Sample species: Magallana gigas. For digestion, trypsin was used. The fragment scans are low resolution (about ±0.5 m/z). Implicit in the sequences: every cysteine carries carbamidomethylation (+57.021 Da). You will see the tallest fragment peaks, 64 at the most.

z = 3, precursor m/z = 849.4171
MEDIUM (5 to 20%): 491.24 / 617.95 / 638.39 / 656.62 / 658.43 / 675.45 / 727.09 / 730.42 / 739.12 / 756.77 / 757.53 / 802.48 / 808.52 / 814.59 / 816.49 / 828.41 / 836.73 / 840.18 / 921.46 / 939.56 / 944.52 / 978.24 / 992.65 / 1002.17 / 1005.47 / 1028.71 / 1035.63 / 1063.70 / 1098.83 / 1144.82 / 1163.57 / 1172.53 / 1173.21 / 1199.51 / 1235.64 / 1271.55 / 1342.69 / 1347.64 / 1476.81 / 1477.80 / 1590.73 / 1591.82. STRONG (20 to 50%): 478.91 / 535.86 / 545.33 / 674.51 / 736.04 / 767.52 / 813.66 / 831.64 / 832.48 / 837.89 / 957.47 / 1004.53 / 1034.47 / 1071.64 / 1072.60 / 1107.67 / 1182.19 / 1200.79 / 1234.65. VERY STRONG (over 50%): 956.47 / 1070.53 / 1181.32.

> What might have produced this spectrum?
GQFASTSEIIEALENPGQEGGGNLK
Estimated probability: 0.99
Also possible: n/a

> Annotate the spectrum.
478.91 is y_10(2+), 491.24 is b_5, 535.86 is y_11(2+), 545.33 is y_6, 617.95 is b_12(2+), 674.51 is b_13(2+) or y_7, 739.12 is b_14(2+), 756.77 is y_15(2+), 802.48 is y_8, 813.66 is y_16(2+), 921.46 is b_9, 956.47 is y_10, 957.47 is y_10 M+1, 978.24 is y_19(2+), 992.65 is b_19-H2O(2+), 1028.71 is y_20(2+), 1034.47 is b_10, 1035.63 is b_10 M+1, 1070.53 is y_11, 1071.64 is y_11 M+1, 1107.67 is y_22(2+), 1163.57 is b_11, 1181.32 is y_23(2+), 1199.51 is y_12, 1200.79 is b_24(2+), 1234.65 is b_12, 1235.64 is b_12 M+1, 1347.64 is b_13, 1476.81 is b_14, 1477.80 is b_14 M+1, 1590.73 is b_15, 1591.82 is b_15 M+1

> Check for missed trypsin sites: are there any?
Missed sites: 0.

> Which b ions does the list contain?
b5, b9, b10, b11, b12, b13, b14, b15 and b24.

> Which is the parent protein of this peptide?
DZIP3-like HEPN domain-containing protein (A0A8W8JWX5), residues 482 to 506 (shared; other genes: 1).

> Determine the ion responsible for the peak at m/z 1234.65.
At m/z 1234.65: b_12, corresponding to the first 12 residues (GQFASTSEIIEA), charge 1+.